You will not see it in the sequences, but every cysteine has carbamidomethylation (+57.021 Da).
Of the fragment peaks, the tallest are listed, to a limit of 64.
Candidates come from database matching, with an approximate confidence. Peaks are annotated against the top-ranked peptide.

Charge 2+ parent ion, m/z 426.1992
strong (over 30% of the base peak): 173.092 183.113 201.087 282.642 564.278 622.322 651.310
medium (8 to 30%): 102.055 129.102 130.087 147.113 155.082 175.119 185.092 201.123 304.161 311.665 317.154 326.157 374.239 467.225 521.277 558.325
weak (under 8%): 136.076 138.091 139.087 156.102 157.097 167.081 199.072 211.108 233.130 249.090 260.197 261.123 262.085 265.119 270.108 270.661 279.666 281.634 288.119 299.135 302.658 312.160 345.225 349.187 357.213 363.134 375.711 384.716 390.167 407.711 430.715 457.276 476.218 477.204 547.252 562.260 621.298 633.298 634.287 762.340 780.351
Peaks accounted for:
651.31,y5
173.09,a2
564.28,y4
201.09,b2
282.64,y4 2+
102.06,Imm-E
175.12,y1
467.23,y3
326.16,y5 2+
304.16,y2
317.15,y5-H2O 2+
185.09,internal SP
157.10,internal SP-CO
288.12,b3
136.08,Imm-Y
762.34,y6-H2O
634.29,y5-NH3
780.35,y6
633.30,y5-H2O
167.08,internal SP-H2O
547.25,y4-NH3
233.13,internal PY-CO
270.11,b3-H2O
390.17,internal PYE
261.12,internal PY
Putative peptide: AESPYER
Conf.: firm
Matched intensity: 63%; Backbone bonds with an ion: 6 of 6; Source protein: phosphoribosylglycinamide formyltransferase 1 (C7S16_0600, A0AAW9CXY1); Species: Burkholderia thailandensis

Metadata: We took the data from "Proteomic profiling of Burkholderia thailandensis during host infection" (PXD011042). Species listed for the study: Homo sapiens and Burkholderia thailandensis. Experimental condition: extract: total lysate (input); fraction: gel band 9. Proteins were cut into peptides with trypsin. Acquisition instrument: Q Exactive.